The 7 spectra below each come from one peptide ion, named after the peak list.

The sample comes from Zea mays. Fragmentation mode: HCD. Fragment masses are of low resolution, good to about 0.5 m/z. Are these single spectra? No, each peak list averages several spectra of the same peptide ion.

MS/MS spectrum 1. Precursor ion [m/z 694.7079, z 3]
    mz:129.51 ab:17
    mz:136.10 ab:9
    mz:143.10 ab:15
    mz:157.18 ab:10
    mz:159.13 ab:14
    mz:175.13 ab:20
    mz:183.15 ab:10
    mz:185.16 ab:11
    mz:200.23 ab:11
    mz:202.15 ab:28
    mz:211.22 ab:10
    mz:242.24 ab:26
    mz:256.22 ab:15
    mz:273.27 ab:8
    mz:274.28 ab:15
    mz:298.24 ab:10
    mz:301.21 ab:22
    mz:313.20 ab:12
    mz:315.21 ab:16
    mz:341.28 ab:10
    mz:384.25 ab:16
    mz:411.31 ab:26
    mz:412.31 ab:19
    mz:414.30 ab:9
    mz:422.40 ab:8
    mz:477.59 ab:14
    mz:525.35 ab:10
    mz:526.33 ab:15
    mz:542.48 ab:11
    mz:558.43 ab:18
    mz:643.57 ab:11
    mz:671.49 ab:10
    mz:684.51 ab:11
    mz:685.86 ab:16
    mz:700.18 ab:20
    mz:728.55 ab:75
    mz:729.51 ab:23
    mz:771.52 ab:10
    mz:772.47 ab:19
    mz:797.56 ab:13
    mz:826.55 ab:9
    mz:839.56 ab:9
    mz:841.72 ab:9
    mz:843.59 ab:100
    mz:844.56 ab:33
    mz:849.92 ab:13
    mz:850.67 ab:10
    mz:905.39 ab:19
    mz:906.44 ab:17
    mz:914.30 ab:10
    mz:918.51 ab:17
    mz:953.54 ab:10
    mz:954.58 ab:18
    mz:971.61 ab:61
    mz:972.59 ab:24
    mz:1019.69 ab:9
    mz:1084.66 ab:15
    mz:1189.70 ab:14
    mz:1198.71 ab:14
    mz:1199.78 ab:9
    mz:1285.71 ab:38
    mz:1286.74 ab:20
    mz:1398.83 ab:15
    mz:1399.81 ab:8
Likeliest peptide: AALQSNVLSNLQN[Deamidated]GLFHVR (very strong)
Peak annotations: [(175.13, "y1 +R"), (274.28, "y2 +V"), (411.31, "y3 +H"), (558.43, "y4 +F"), (671.49, "y5 +L"), (728.55, "y6 +G"), (843.59, "y7 +N[Deamidated]"), (422.40, "y7 2+"), (971.61, "y8 +Q"), (1084.66, "y9 +L"), (1198.71, "y10 +N"), (1285.71, "y11 +S"), (643.57, "y11 2+"), (1398.83, "y12 +L"), (700.18, "y12 2+"), (849.92, "y15 2+ +SNV"), (914.30, "y16 2+ +Q"), (143.10, "b2 +AA"), (256.22, "b3 +L"), (384.25, "b4 +Q"), (684.51, "b7 +SNV"), (797.56, "b8 +L"), (157.18, "y1-H2O"), (953.54, "y8-H2O"), (954.58, "b18 2+ or y8-NH3"), (729.51, "y6 M+1"), (844.56, "y7 M+1"), (972.59, "y8 M+1"), (1199.78, "y10 M+1"), (1286.74, "y11 M+1"), (1399.81, "y12 M+1")]

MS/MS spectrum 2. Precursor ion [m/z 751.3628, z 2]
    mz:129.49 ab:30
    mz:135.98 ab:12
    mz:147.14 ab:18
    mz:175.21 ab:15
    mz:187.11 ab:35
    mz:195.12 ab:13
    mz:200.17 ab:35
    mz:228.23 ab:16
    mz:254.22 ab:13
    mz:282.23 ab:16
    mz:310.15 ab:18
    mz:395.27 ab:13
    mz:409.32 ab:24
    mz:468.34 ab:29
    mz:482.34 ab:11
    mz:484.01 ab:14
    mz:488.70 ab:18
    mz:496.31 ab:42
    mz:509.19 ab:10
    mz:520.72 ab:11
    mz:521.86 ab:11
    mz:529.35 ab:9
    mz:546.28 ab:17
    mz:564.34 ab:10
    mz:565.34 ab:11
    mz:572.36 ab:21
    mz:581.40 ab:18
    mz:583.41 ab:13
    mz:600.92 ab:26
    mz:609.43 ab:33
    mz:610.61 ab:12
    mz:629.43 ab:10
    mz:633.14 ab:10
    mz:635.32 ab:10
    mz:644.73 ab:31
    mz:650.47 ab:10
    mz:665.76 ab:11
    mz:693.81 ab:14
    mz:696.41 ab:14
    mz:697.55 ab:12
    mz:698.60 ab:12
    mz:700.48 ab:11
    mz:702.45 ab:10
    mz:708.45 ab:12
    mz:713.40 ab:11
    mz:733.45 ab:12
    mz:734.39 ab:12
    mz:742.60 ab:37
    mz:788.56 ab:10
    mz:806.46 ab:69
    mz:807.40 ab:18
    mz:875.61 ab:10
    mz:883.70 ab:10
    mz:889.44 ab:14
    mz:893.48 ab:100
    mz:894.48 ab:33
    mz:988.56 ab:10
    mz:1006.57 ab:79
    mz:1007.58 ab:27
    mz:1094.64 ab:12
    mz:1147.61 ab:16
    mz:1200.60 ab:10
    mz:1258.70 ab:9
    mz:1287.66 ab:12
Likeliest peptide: DVSGHLSPYHFSR (very strong)
Peak annotations: [(175.21, "y1 +R"), (409.32, "y3 +FS"), (546.28, "y4 +H"), (806.46, "y6 +PY"), (893.48, "y7 +S"), (1006.57, "y8 +L"), (572.36, "y9 2+ +H"), (1200.60, "y10 +G"), (600.92, "y10 2+"), (1287.66, "y11 +S"), (644.73, "y11 2+"), (496.31, "b5"), (609.43, "b6 +L"), (696.41, "b7 +S"), (529.35, "y4-NH3"), (988.56, "y8-H2O"), (187.11, "a2"), (468.34, "a5"), (581.40, "a6"), (742.60, "precursor-H2O 2+"), (610.61, "b6 M+1"), (807.40, "y6 M+1"), (894.48, "y7 M+1"), (1007.58, "y8 M+1")]

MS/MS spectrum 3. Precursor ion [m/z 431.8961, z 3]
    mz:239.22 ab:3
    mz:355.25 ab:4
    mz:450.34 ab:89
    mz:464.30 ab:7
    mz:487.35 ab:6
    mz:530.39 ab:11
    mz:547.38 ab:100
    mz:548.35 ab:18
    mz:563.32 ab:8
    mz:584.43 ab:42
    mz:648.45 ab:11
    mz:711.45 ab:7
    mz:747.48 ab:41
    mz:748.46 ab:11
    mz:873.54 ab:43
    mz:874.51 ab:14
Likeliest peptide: ALVHYYPFAGR (strong)
Peak annotations: [(450.34, "y4"), (547.38, "y5 +P"), (873.54, "y7 +YY"), (584.43, "b5"), (747.48, "b6 +Y"), (530.39, "y5-NH3"), (487.35, "b8-H2O 2+"), (548.35, "y5 M+1"), (748.46, "b6 M+1"), (874.51, "y7 M+1")]

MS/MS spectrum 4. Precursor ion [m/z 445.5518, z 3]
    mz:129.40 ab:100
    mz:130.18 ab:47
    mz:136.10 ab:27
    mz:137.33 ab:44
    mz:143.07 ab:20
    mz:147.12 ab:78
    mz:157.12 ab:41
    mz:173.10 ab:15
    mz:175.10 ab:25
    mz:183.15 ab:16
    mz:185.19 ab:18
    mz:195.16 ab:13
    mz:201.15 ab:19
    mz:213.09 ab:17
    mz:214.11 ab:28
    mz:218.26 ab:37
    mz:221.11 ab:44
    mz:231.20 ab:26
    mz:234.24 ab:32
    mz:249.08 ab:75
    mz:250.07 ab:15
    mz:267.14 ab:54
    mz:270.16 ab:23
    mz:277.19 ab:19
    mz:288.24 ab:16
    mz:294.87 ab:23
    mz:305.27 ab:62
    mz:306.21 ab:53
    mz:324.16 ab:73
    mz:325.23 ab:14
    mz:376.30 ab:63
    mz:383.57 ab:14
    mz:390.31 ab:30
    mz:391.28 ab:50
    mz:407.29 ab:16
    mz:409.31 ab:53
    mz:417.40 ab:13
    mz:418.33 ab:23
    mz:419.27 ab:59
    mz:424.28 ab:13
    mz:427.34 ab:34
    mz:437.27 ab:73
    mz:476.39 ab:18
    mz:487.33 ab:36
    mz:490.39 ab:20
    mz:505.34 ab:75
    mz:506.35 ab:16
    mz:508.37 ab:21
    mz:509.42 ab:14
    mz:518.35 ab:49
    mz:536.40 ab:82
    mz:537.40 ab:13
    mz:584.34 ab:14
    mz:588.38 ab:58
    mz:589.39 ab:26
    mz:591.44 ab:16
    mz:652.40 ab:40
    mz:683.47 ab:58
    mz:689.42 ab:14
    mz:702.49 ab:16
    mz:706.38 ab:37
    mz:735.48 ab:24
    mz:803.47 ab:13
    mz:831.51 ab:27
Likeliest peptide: EHGLVFM[Oxidation]EASAK (very strong)
Peak annotations: [(147.12, "y1 +K"), (218.26, "y2 +A"), (305.27, "y3 +S"), (376.30, "y4 +A"), (505.34, "y5 +E"), (652.40, "y6 +M[Oxidation]"), (267.14, "b2 +EH"), (324.16, "b3 +G"), (437.27, "b4 +L"), (536.40, "b5 +V"), (683.47, "b6 +F"), (288.24, "y3-NH3"), (419.27, "b4-H2O"), (518.35, "b5-H2O"), (508.37, "a5"), (537.40, "b5 M+1")]

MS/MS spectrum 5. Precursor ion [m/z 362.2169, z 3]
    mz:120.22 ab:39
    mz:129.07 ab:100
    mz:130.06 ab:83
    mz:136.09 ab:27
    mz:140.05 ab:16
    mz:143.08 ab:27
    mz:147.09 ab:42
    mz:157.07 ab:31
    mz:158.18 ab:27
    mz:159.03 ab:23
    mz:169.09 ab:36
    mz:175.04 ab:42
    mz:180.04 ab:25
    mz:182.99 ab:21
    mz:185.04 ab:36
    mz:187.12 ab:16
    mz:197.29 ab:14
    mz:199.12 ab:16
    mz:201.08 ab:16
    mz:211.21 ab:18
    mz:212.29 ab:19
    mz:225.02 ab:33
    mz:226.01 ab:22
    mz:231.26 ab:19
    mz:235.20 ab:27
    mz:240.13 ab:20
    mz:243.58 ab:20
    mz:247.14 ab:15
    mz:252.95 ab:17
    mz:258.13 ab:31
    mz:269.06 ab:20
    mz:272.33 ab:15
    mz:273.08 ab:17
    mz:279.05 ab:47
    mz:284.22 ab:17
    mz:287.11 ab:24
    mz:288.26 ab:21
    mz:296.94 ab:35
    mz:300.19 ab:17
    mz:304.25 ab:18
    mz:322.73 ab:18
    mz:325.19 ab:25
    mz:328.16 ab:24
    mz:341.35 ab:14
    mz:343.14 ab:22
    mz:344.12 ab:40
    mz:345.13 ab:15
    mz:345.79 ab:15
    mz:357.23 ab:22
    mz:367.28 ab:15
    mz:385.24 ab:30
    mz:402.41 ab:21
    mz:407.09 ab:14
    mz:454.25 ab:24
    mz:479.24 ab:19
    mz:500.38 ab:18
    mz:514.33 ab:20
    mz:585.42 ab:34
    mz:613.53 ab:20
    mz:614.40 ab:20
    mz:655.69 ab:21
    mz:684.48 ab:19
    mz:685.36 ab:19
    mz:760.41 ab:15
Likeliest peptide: EGEGVIVLLR (very strong)
Peak annotations: [(175.04, "y1 +R"), (500.38, "y4 +VLL"), (613.53, "y5 +I"), (385.24, "y7 2+ +GV"), (187.12, "b2 +EG"), (585.42, "b6"), (684.48, "b7 +V"), (157.07, "y1-H2O"), (169.09, "b2-H2O")]

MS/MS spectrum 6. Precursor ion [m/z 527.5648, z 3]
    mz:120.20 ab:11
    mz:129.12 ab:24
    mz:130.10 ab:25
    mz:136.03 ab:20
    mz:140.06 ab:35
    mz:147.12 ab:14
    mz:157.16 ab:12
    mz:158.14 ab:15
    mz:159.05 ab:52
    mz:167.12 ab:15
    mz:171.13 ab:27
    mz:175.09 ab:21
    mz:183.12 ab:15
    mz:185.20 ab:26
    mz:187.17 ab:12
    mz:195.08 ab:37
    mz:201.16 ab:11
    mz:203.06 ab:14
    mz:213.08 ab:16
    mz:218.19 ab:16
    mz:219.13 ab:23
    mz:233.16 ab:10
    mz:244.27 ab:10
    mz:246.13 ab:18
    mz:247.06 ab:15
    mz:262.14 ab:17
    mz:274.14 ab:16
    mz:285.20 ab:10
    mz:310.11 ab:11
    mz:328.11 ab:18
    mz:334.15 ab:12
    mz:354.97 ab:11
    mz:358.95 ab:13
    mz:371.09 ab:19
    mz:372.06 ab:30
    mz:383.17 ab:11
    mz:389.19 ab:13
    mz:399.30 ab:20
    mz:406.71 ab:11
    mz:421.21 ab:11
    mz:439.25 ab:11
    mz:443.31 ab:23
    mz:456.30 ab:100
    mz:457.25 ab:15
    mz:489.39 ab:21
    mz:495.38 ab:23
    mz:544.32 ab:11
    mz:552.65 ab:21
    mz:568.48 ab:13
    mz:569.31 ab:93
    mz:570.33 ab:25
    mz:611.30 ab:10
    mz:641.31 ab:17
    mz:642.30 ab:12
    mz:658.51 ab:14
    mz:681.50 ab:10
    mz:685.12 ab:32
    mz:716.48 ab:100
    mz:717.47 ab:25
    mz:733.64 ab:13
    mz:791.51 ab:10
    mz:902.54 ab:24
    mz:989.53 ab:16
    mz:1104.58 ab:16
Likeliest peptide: ETDMDSWFIGHSR (very strong)
Peak annotations: [(175.09, "y1 +R"), (262.14, "y2 +S"), (399.30, "y3 +H"), (456.30, "y4 +G"), (569.31, "y5 +I"), (285.20, "y5 2+"), (716.48, "y6 +F"), (358.95, "y6 2+"), (902.54, "y7 +W"), (989.53, "y8 +S"), (495.38, "y8 2+"), (1104.58, "y9 +D"), (157.16, "y1-H2O"), (158.14, "y1-NH3"), (439.25, "y4-NH3"), (203.06, "a2"), (120.20, "F immonium"), (159.05, "W immonium"), (457.25, "y4 M+1"), (570.33, "y5 M+1"), (717.47, "y6 M+1")]

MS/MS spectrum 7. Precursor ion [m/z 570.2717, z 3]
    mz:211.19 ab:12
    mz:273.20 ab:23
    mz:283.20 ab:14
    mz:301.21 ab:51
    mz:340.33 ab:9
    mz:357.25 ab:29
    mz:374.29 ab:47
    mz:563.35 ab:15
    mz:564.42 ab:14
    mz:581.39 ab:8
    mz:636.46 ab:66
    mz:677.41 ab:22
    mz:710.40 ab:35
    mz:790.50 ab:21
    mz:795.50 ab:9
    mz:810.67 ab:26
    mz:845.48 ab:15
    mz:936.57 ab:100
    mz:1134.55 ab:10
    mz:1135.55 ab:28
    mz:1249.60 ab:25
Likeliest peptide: AEDFFYHYYVNLK (strong)
Peak annotations: [(374.29, "y3 +NLK"), (636.46, "y5 +YV"), (936.57, "y7 +HY"), (357.25, "y3-NH3"), (810.67, "y12-H2O 2+")]